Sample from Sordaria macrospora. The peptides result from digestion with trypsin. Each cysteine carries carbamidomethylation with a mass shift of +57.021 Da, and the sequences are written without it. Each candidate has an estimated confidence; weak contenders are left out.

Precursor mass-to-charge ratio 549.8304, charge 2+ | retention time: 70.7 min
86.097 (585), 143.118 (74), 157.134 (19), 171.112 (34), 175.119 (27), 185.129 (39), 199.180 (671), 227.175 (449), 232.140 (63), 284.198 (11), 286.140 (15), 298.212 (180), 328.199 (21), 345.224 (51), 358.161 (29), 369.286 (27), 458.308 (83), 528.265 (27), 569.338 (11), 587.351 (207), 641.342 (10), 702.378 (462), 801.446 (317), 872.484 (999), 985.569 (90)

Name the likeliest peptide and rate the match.
LLAVDELLGR
Confidence: 99%
Next best: none found

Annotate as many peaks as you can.
- y1, 175.119
- y2, 232.140
- y3, 345.224
- y4, 458.308
- y5, 587.351
- y6, 702.378
- y7, 801.446
- y8, 872.484
- y9, 985.569
- b2, 227.175
- b3, 298.212
- y3-17, 328.199
- y5-18, 569.338
- a2, 199.180
- int. AV-28, 143.118
- int. LA-28, 157.134
- int. AV, 171.112
- int. LA, 185.129
- int. LAV, 284.198
- int. AVD, 286.140
- int. DEL, 358.161
- imm L/I, 86.097

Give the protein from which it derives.
NADP-dependent oxidoreductase domain-containing protein (SMACR_03307, A0A8S9A1J7), residues 204 to 213.

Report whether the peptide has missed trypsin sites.
Zero missed sites.

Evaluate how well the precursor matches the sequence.
A theoretical m/z of 549.8295 puts the error at +1.6 ppm.

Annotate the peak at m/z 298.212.
m/z 298.212 = b3; the first 3 residues (LLA), charge 1+.